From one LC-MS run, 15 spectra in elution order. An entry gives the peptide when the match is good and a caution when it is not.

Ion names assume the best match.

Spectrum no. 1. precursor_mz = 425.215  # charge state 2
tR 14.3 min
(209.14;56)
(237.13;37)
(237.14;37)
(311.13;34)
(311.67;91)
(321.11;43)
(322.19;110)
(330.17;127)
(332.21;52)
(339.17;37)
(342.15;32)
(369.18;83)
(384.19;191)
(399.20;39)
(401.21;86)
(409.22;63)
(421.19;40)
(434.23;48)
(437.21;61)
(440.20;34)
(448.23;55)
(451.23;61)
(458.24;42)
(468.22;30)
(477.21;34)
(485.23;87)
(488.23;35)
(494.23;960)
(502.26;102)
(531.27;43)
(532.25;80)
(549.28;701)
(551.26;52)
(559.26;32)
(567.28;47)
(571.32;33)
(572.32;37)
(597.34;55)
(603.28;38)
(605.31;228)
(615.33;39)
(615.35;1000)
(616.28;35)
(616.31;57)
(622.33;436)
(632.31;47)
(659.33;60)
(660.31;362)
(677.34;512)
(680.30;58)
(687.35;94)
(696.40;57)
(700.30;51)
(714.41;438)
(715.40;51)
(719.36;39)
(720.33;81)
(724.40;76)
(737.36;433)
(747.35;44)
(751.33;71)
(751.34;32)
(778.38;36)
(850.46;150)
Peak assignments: 322.19 (y2) | 409.22 (y3) | 549.28 (y5) | 677.34 (y6) | 339.17 (y6++) | 778.38 (y7) | 531.27 (y5-H2O) | 532.25 (y5-NH3) | 659.33 (y6-H2O) | 660.31 (y6-NH3) | 330.17 (y6-H2O++)
Ranking: {"ATQGT[-18.0106]SFR": "very likely"}
Elemental formula: C36H56N12O12
Neutral mass: 848.415 Da

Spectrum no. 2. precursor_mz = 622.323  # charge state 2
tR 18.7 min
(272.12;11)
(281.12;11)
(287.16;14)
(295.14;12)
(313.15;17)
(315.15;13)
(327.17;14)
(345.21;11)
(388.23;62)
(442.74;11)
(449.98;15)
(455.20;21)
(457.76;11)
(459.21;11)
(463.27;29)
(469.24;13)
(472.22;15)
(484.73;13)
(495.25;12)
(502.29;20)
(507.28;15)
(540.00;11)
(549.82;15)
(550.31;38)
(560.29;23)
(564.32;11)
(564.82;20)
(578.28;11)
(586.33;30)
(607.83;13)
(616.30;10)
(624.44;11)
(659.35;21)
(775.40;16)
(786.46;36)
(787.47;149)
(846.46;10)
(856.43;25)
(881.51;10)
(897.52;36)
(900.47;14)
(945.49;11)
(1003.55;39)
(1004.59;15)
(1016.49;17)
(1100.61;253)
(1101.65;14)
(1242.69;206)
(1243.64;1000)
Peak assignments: 388.23 (y3) | 560.29 (y5) | 659.35 (y6) | 1016.49 (y9) | 472.22 (b4) | 856.43 (b8) | 455.20 (b4-NH3)
Ranking: {"ARDEIVGN[+0.9840]NVR": "likely"}
Neutral mass: 1242.631 Da

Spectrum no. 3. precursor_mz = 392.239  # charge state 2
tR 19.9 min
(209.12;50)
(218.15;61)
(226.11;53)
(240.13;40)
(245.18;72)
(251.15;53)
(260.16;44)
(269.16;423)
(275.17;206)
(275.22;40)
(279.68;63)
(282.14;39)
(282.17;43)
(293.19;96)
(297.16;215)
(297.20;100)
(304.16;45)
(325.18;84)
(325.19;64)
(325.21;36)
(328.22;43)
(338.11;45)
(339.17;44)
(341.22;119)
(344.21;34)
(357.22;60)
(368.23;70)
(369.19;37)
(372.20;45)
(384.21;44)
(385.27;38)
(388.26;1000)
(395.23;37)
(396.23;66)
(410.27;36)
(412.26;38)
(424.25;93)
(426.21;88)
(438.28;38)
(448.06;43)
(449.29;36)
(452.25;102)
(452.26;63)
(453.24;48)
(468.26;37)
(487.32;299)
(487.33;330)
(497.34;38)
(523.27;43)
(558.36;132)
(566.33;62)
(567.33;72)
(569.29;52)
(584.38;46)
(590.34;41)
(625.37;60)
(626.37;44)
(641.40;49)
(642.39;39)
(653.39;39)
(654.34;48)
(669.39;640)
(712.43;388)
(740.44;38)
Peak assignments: 218.15 (y2) | 275.17 (y3) | 388.26 (y4) | 487.32 (y5) | 558.36 (y6) | 279.68 (y6++) | 641.40 (y7) | 712.43 (y8) | 226.11 (b3) | 297.16 (b4) | 396.23 (b5) | 566.33 (b7) | 269.16 (a4) | 368.23 (a5) | 325.19 (int(AT[-18.0106]AV)) | 341.22 (int(AVLG))
Ranking: {"AAT[-18.0106]AVLGAK": "very likely"}
Elemental formula: C35H62N10O10
Neutral mass: 782.463 Da

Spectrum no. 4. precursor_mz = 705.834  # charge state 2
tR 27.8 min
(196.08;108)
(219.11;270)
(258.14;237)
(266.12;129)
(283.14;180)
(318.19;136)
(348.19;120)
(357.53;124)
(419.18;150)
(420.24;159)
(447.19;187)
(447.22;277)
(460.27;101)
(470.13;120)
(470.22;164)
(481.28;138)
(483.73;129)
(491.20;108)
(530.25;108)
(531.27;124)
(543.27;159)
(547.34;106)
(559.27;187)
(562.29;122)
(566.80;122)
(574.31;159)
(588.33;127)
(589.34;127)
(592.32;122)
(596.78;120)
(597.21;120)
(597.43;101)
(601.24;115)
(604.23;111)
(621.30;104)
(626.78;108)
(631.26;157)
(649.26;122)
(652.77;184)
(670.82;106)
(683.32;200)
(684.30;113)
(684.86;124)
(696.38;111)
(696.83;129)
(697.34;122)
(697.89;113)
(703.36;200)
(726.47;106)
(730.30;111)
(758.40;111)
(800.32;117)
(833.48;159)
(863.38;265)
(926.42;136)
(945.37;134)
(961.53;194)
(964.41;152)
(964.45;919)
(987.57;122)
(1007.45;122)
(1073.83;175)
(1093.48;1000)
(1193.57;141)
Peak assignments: 460.27 (y4) | 588.33 (y5) | 703.36 (y6) | 863.38 (y7) | 964.45 (y8) | 1093.48 (y9) | 596.78 (y10++) | 219.11 (b2) | 318.19 (b3) | 447.22 (b4) | 258.14 (y2-H2O) | 530.25 (b5-H2O) | 696.83 (p-H2O++)
Ranking: {"AFVETC[+57.0215]DQLAQ[+0.9840]K": "very likely", "AFVETC[+57.0215]DQ[+0.9840]LAQK": "long shot"}
The fragments leave the site open.
Elemental formula: C60H95N15O22S
Neutral mass: 1409.653 Da

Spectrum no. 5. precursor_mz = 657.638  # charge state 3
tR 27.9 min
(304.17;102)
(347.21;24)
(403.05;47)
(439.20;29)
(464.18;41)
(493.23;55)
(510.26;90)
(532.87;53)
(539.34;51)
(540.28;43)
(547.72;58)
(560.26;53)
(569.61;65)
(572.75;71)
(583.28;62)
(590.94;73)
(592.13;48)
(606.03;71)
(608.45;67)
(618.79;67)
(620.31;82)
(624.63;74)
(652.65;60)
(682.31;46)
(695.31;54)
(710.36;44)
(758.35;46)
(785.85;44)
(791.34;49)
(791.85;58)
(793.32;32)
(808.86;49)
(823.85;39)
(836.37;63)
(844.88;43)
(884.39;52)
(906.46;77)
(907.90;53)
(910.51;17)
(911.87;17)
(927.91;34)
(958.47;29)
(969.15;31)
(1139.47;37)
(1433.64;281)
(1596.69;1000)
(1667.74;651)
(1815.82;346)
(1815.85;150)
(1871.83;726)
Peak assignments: 620.31 (y5) | 510.26 (y8++) | 1433.64 (y12) | 1596.69 (y13) | 1667.74 (y14) | 907.90 (y15++) | 1871.83 (y16) | 304.17 (b3) | 927.91 (y16-NH3++) | 439.20 (int(GFAY))
Ranking: {"VGFAYTDT[-18.0106]DRENYNPAR": "long shot", "VGFAYT[-18.0106]DTDRENYNPAR": "long shot", "VGFAYTDTD[-18.0106]RENYNPAR": "long shot", "VGFAYTD[-18.0106]TDRENYNPAR": "long shot"}
The fragments leave the site open.
Neutral mass: 1969.892 Da

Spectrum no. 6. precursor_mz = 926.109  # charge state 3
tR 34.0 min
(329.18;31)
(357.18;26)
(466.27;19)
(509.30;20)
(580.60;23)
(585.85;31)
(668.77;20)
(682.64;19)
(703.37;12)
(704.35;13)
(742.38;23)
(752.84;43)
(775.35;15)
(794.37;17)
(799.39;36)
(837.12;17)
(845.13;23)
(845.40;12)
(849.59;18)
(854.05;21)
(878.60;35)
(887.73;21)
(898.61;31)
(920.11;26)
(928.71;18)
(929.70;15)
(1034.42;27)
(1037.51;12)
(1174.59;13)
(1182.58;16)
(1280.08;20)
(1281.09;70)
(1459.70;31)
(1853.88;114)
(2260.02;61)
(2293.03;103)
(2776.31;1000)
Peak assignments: 703.37 (y7) | 357.18 (b4) | 1174.59 (b11) | 1459.70 (b14) | 2260.02 (b22) | 1280.08 (b25++) | 329.18 (y3-H2O) | 920.11 (p-H2O+++) | 2776.31 (p)
Ranking: {"DAGLKPSDINYVN[+0.9840]AHGTSTMADGIEAK": "toss-up", "DAGLKPSDIN[+0.9840]YVNAHGTSTMADGIEAK": "long shot"}
The fragments leave the site open.
Neutral mass: 2775.305 Da

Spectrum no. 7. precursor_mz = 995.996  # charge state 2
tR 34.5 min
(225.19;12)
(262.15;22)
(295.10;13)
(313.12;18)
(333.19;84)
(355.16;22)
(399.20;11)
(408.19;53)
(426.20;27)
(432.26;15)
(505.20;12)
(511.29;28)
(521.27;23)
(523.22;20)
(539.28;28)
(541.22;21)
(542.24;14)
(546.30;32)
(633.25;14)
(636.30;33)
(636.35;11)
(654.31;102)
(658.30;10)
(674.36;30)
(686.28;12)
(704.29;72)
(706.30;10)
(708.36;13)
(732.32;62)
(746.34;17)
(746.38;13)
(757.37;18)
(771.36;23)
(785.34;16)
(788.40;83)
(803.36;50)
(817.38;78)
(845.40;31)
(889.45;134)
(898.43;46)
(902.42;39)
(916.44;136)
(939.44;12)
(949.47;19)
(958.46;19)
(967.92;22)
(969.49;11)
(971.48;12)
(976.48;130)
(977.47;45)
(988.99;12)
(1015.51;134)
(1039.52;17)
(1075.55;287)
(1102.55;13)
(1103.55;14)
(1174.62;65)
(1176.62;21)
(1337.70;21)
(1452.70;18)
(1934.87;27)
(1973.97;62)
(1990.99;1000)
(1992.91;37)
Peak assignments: 262.15 (y2) | 333.19 (y3) | 432.26 (y4) | 546.30 (y5) | 674.36 (y6) | 788.40 (y7) | 889.45 (y8) | 976.48 (y9) | 1075.55 (y10) | 1174.62 (y11) | 1337.70 (y12) | 1452.70 (y13) | 939.44 (y18++) | 426.20 (b5) | 539.28 (b6) | 654.31 (b7) | 817.38 (b8) | 916.44 (b9) | 1015.51 (b10) | 1102.55 (b11) | 958.46 (y9-H2O) | 408.19 (b5-H2O) | 521.27 (b6-H2O) | 636.30 (b7-H2O) | 898.43 (b9-H2O) | 511.29 (a6) | 1990.99 (p) | 313.12 (int(AN[-17.0265]GS)) | 1103.55 (b11 iso1)
Ranking: {"LAN[-17.0265]GSIDYVVSTNQNVASR": "likely"}
Neutral mass: 1989.977 Da

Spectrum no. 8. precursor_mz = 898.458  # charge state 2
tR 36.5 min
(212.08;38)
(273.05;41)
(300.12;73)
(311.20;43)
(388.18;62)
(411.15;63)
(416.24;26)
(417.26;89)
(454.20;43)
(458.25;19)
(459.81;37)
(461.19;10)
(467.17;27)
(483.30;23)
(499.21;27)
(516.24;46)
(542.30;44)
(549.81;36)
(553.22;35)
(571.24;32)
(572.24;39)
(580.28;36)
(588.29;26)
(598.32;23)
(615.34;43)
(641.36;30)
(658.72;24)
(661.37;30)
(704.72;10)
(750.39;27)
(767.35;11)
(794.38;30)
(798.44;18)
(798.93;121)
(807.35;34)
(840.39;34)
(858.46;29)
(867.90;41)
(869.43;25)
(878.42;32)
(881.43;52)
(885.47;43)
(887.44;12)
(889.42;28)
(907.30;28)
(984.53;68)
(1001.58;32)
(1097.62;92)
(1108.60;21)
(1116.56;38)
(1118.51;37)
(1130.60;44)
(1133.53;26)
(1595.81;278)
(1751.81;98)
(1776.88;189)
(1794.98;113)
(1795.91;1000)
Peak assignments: 661.37 (y5) | 798.44 (y6) | 885.47 (y7) | 984.53 (y8) | 1097.62 (y9) | 1595.81 (y14) | 571.24 (b6) | 553.22 (b6-H2O) | 794.38 (b8-H2O) | 1118.51 (b11-NH3) | 1795.91 (p)
Ranking: {"EAPSDAQIVSHQ[+0.9840]LMLR": "likely"}
Neutral mass: 1794.901 Da

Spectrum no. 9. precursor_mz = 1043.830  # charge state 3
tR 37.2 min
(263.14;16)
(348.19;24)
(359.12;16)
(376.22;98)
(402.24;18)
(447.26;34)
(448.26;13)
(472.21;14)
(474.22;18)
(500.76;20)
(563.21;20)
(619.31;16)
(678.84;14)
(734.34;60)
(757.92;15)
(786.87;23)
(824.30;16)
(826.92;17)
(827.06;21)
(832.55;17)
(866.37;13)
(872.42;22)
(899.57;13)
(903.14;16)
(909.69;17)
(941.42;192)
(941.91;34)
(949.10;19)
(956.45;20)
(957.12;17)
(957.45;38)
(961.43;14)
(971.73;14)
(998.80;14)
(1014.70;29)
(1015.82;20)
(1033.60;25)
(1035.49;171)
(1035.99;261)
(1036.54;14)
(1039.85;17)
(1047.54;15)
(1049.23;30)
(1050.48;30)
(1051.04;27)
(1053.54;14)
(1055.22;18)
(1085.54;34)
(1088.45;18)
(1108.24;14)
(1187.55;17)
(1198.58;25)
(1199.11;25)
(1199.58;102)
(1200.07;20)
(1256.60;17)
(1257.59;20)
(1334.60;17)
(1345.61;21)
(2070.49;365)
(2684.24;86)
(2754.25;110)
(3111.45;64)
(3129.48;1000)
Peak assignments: 872.42 (y8) | 500.76 (y9++) | 1257.59 (y12) | 786.87 (y15++) | 1085.54 (y22++) | 1198.58 (y24++) | 2754.25 (y28) | 956.45 (y29+++) | 263.14 (b2) | 376.22 (b3) | 447.26 (b4) | 619.31 (b6) | 734.34 (b7) | 1053.54 (y10-H2O) | 3129.48 (p)
Ranking: {"VYLAN[+0.9840]GDPEGAAEVVAM[+15.9949]APADAKDPDLDAAR": "very likely"}
Elemental formula: C133H209N35O50S
Neutral mass: 3128.468 Da

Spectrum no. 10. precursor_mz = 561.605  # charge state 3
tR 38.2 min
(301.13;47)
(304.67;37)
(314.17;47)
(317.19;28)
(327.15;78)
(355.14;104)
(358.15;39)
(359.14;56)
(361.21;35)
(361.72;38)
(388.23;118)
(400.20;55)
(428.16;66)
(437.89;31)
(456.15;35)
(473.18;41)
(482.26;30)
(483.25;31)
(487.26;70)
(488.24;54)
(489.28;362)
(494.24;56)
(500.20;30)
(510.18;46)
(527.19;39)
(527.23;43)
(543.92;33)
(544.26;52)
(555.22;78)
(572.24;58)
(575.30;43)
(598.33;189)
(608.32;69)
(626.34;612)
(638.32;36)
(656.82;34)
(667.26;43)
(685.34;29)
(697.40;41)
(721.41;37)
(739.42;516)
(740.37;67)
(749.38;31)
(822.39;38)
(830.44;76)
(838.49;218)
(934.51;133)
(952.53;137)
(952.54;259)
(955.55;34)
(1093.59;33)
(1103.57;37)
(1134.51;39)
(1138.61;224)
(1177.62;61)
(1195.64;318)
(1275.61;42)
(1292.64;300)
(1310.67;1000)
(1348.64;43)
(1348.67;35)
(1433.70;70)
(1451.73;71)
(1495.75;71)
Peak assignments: 317.19 (y3) | 388.23 (y4) | 489.28 (y5) | 626.34 (y6) | 739.42 (y7) | 838.49 (y8) | 952.53 (y9) | 1138.61 (y10) | 1195.64 (y11) | 598.33 (y11++) | 1310.67 (y12) | 304.67 (y6-H2O++) | 721.41 (y7-H2O) | 361.21 (y7-H2O++) | 934.51 (y9-H2O) | 1177.62 (y11-H2O) | 1292.64 (y12-H2O) | 740.37 (y13-NH3++) | 355.14 (b3-H2O) | 527.19 (b5-H2O) | 358.15 (int(GWN)) | 400.20 (int(WNV)) | 473.18 (int(N[+0.9840]GWN))
Ranking: {"EGWN[+0.9840]GWNVLHTAAAR": "near certain"}
Elemental formula: C75H107N23O22
Neutral mass: 1681.793 Da

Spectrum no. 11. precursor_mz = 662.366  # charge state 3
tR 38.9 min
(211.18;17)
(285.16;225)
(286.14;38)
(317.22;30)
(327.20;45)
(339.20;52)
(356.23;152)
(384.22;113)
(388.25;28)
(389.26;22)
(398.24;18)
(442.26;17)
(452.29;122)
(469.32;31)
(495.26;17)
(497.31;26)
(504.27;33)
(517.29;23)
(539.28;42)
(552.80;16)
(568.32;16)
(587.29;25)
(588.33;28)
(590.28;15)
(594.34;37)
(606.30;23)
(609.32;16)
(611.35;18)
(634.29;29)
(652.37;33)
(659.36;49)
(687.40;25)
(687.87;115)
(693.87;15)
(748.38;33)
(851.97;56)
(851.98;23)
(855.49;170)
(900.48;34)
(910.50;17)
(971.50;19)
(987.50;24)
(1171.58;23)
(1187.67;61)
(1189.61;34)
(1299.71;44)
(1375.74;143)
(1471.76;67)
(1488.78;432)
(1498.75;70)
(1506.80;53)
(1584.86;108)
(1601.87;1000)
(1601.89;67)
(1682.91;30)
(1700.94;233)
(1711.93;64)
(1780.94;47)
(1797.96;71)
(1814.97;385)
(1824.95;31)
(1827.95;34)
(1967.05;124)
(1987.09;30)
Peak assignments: 317.22 (y3) | 388.25 (y4) | 517.29 (y5) | 588.33 (y6) | 687.40 (y7) | 855.49 (y9) | 659.36 (y13++) | 687.87 (y14++) | 1488.78 (y15) | 1601.87 (y16) | 1700.94 (y17) | 1814.97 (y18) | 285.16 (b3) | 384.22 (b4) | 497.31 (b5) | 611.35 (b6) | 910.50 (b9) | 1299.71 (y13-H2O) | 1471.76 (y15-NH3) | 1584.86 (y16-NH3) | 1682.91 (y17-H2O) | 1797.96 (y18-NH3) | 327.20 (int(LNV)) | 339.20 (int(PAVA)) | 539.28 (int(PAVAEA))
Ranking: {"GLNVLNGELT[-18.0106]HPAVAEALGK": "very likely"}
Elemental formula: C88H145N25O27
Neutral mass: 1984.076 Da

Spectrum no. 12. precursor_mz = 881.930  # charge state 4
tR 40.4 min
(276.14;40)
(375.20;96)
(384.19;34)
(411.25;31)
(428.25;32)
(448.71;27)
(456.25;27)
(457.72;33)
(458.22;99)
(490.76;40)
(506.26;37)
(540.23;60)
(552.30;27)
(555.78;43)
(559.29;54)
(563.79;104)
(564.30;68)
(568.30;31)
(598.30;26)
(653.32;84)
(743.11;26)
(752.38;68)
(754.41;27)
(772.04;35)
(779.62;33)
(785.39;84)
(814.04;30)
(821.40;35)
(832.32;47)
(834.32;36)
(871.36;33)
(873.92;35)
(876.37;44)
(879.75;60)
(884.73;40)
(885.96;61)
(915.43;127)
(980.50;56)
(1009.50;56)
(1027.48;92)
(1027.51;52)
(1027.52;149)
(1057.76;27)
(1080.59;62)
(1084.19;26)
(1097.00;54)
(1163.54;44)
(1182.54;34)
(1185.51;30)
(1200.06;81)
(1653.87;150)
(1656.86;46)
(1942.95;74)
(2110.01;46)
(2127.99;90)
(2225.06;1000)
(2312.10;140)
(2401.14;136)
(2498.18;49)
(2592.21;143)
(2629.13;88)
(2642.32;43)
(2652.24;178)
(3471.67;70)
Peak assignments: 411.25 (y3) | 2127.99 (y21) | 2225.06 (y22) | 2312.10 (y23) | 1200.06 (y24++) | 2498.18 (y25) | 276.14 (b2) | 375.20 (b3) | 559.29 (b5) | 785.39 (b7) | 1027.51 (b9) | 1027.48 (y20-NH3++) | 2110.01 (y21-H2O) | 1009.50 (b9-H2O) | 568.30 (int(PEELV)) | 653.32 (int(PSPEEL))
Ranking: {"QFVPSPEELVSSPGEDADPIGDGAHSPVEGIVHR": "very likely"}
Elemental formula: C153H234N42O54
Neutral mass: 3523.691 Da

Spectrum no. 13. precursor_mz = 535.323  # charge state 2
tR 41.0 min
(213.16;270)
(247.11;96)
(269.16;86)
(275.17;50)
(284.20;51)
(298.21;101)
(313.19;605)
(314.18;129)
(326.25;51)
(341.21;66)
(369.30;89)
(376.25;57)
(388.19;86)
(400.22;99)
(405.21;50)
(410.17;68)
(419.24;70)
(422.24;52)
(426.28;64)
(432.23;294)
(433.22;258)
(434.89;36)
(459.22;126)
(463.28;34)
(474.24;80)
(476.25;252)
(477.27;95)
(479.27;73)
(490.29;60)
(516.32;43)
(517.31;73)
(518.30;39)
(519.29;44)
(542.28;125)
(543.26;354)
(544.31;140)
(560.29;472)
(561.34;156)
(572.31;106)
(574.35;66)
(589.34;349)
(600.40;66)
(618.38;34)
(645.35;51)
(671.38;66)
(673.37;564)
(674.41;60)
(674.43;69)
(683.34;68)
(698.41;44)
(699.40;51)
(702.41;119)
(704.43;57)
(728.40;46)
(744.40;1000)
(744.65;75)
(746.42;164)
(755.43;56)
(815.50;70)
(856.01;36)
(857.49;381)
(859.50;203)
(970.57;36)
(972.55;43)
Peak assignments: 269.16 (y2) | 432.23 (y3) | 560.29 (y4) | 673.37 (y5) | 744.40 (y6) | 857.49 (y7) | 970.57 (y8) | 213.16 (b2) | 543.26 (y4-NH3) | 477.27 (y8-NH3++) | 298.21 (int(LIA)) | 313.19 (int(ALQ)) | 405.21 (int(LQY)) | 476.25 (int(ALQY)) | 518.30 (int(LQYI))
Ranking: {"VLIALQYIH": "near certain"}
Elemental formula: C52H84N12O12
Neutral mass: 1068.631 Da

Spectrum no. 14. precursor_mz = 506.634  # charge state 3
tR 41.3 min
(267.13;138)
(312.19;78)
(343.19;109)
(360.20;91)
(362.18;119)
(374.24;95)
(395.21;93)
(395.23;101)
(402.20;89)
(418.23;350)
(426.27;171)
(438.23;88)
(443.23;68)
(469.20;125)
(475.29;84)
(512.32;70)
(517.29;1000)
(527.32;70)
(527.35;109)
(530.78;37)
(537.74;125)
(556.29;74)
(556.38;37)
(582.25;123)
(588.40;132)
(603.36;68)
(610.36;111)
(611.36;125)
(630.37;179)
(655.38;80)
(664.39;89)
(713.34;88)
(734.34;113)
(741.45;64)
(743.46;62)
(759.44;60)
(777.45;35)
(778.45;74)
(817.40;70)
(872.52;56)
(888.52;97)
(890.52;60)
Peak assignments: 418.23 (y4) | 517.29 (y5) | 630.37 (y6) | 777.45 (y7) | 890.52 (y8) | 527.32 (b5) | 741.45 (b7) | 888.52 (b8) | 610.36 (b6-H2O) | 312.19 (int(TPL)) | 475.29 (int(LTIF))
Ranking: {"SKTPLTIFLVN[+0.9840]GVK": "very likely"}
Elemental formula: C71H120N16O20
Neutral mass: 1516.880 Da

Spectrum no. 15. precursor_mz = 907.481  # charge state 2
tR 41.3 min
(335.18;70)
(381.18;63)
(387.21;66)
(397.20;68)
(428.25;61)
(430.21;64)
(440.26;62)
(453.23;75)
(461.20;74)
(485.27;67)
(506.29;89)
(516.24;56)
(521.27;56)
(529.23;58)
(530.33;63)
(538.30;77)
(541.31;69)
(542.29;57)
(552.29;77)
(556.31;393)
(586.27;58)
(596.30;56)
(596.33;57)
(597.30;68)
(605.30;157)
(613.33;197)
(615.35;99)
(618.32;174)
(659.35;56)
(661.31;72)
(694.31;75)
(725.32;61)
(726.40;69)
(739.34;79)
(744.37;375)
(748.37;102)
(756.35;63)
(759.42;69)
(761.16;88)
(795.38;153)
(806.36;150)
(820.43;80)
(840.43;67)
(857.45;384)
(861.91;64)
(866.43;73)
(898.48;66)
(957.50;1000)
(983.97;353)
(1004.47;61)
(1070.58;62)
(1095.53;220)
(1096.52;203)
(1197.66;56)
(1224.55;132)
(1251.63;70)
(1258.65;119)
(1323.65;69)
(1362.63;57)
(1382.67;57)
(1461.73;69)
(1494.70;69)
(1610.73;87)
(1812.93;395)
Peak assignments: 618.32 (y6) | 957.50 (y9) | 1070.58 (y10) | 1258.65 (y12) | 556.31 (b6) | 613.33 (b7) | 744.37 (b8) | 857.45 (b9) | 538.30 (b6-H2O) | 596.30 (b7-NH3) | 840.43 (b9-NH3) | 898.48 (p-H2O++)
Ranking: {"SGVAQLGMIPIEN[+0.9840]SIAGR": "toss-up", "SGVAQLGMIPIENSIAGR[+0.9840]": "long shot"}
The fragments leave the site open.
Neutral mass: 1812.947 Da

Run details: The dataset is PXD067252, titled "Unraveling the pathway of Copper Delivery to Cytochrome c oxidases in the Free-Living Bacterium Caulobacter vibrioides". The sample analysed here came from Caulobacter vibrioides NA1000. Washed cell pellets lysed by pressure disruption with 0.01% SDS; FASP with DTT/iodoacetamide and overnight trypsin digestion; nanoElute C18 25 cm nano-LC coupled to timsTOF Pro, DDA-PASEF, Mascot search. Digestion was done with trypsin. Source instrument: timsTOF Pro.